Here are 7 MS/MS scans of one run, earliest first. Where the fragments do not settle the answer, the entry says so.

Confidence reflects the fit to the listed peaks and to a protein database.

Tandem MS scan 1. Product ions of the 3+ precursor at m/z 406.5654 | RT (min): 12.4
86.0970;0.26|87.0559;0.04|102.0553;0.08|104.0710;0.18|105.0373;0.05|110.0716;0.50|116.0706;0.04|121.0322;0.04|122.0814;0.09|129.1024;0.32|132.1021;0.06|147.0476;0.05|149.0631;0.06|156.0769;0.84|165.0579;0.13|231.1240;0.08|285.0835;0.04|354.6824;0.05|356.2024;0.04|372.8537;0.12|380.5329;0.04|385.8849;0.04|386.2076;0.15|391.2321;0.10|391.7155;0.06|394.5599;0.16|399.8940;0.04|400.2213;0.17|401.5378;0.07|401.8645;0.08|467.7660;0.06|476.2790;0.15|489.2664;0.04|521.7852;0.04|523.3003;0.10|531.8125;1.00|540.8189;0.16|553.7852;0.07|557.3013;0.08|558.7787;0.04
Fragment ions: y1 156.0769; b5++ 354.6824; b7++ 467.7660; b8++ 531.8125; b8-NH3++ 523.3003; imm L/I 86.0970; imm E 102.0553; imm H 110.0716
ID: REHERLLKH (0.70)

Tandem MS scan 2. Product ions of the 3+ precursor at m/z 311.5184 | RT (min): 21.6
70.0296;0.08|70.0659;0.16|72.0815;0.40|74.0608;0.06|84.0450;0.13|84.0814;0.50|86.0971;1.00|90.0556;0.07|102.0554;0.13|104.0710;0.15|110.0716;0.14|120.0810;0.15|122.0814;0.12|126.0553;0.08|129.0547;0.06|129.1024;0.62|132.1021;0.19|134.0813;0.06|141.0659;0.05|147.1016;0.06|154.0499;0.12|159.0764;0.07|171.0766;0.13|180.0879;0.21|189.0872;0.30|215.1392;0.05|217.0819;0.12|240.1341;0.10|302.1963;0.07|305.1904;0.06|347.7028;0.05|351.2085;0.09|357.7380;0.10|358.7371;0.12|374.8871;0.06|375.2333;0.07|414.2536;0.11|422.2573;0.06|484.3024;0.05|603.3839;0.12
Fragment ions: y1 132.1021; y5 603.3839; y5++ 302.1963; y6++ 358.7371; b2 217.0819; y7-H2O++ 414.2536; a2 189.0872; imm E-H2O 84.0450; imm K-NH3 84.0814; imm L/I 86.0971; imm E 102.0554
ID: SEIKQKSL (0.90)

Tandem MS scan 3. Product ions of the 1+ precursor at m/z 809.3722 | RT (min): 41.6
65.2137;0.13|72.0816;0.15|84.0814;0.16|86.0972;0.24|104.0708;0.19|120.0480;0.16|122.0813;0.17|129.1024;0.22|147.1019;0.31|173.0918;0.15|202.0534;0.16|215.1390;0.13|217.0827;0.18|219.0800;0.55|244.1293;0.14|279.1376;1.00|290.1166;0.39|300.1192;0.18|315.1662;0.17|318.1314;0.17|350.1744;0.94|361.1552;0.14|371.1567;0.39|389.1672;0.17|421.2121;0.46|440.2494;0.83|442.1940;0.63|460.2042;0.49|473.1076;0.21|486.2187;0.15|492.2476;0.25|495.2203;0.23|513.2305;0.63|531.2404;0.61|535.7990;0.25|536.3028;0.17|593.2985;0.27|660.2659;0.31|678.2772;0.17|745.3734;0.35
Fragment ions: y2 279.1376; y3 350.1744; y4 421.2121; y5 492.2476; y6 593.2985; b2 217.0827; b3 318.1314; b4 389.1672; b5 460.2042; b6 531.2404; b7 678.2772; y2-CH4SO 215.1390; b4-H2O 371.1567; b5-H2O 442.1940; b6-H2O 513.2305; b7-H2O 660.2659; precursor-CH4SO 745.3734; internal TA 173.0918; internal AM(ox) 219.0800; internal TAA 244.1293; internal AAM(ox) 290.1166; internal TAAA 315.1662; internal AAAM(ox) 361.1552; imm L/I 86.0972
ID: SETAAAM(ox)L (0.99)

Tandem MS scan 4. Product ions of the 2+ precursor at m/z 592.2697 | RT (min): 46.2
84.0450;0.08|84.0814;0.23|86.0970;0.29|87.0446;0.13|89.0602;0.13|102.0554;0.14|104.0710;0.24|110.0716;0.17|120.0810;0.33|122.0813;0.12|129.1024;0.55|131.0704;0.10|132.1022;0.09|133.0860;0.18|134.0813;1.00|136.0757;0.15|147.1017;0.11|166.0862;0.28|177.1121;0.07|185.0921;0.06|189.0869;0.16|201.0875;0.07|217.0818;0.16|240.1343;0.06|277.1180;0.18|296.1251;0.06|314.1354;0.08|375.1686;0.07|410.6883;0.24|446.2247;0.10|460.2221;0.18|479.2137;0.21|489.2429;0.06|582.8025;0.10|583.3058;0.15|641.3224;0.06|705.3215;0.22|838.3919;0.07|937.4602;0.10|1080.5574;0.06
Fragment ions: y1 166.0862; y4 479.2137; b2 217.0818; b6 705.3215; y2-H2O 277.1180; b6-CH4SO 641.3224; a2 189.0869; internal PSE-H2O 296.1251; internal PSE 314.1354; imm E-H2O 84.0450; imm K-NH3 84.0814; imm E 102.0554; imm F 120.0810
ID: SENKM(ox)VPSEF (0.90)

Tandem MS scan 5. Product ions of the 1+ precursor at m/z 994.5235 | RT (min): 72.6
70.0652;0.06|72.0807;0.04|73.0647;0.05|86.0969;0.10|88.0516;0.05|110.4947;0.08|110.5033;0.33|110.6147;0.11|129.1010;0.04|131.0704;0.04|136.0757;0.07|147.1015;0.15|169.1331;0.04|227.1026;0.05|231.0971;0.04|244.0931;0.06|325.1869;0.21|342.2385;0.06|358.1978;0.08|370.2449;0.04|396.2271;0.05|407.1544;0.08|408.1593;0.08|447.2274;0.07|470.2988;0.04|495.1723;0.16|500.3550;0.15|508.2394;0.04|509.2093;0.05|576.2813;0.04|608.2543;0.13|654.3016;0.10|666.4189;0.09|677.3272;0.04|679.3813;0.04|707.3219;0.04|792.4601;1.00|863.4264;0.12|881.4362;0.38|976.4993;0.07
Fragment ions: y4 500.3550; y6 792.4601; b4 495.1723; b5 608.2543; b6 707.3219; b7 863.4264; precursor-H2O 976.4993; imm V 72.0807; imm L/I 86.0969; imm Y 136.0757
ID: SDYEIVRL (0.99)

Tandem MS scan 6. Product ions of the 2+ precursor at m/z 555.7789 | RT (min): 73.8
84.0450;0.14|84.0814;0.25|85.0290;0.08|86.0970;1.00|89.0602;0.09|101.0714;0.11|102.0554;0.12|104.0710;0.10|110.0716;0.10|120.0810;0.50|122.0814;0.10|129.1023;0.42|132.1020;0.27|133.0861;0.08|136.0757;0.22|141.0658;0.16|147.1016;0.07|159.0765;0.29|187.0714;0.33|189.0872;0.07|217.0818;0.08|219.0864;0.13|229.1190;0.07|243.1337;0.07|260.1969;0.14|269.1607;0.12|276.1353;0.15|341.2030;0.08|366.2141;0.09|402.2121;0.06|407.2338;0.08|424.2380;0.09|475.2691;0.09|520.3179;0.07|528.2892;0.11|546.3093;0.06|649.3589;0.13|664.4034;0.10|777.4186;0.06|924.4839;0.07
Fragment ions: y1 132.1020; y2 260.1969; y3 407.2338; y4 520.3179; y5 649.3589; y6 777.4186; y7 924.4839; b2 187.0714; a2 159.0765; internal EL 243.1337; internal FQ 276.1353; imm E-H2O 84.0450; imm K-NH3 84.0814; imm L/I 86.0970; imm Q 101.0714; imm E 102.0554; imm F 120.0810
ID: GEFQELM(ox)KL (0.99)

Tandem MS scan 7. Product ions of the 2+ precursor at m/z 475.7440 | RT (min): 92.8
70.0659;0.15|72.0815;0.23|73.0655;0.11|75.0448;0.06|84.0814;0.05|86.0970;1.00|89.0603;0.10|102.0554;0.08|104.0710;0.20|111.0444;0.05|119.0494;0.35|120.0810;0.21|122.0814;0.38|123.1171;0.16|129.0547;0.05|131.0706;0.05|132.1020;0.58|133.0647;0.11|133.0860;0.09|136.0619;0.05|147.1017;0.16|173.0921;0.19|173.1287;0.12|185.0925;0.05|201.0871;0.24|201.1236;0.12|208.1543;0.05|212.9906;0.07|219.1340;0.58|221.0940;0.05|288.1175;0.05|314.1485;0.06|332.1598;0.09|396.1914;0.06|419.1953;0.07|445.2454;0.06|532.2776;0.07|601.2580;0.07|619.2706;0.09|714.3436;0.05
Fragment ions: y1 132.1020; y2 219.1340; b2 201.0871; b3 288.1175; b6 619.2706; y2-H2O 201.1236; b6-H2O 601.2580; b7-H2O 714.3436; a2 173.0921; internal SP 185.0925; internal PSF-H2O 314.1485; internal PSF 332.1598; internal SPSF 419.1953; internal PSFL 445.2454; internal PSFLS 532.2776; imm P 70.0659; imm L/I 86.0970; imm E 102.0554; imm F 120.0810
ID: AESPSFLSL (0.99)

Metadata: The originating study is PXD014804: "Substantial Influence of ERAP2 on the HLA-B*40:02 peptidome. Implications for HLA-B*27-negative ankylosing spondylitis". Taxon: Homo sapiens. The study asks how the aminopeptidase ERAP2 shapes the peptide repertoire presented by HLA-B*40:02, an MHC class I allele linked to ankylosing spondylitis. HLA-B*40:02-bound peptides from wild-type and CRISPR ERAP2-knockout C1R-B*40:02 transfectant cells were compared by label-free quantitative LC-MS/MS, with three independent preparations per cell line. HLA class I peptides immunopurified from 1x10^9 cells with W6/32 antibody, eluted with 1% TFA, 5 kDa filtered; Reprosil C18-Aqua capillary column, 180 min 7-40% acetonitrile gradient, Q Exactive Plus data-dependent MS/MS. Conditions of this sample: strain: HMy2.C1R transfected with HLA-B*40:02; material: B lymphoblastoid cells; extract: HLA class I-bound peptides (W6/32 immunoaffinity, acid elution). Protease: none. How were the ions fragmented? By HCD.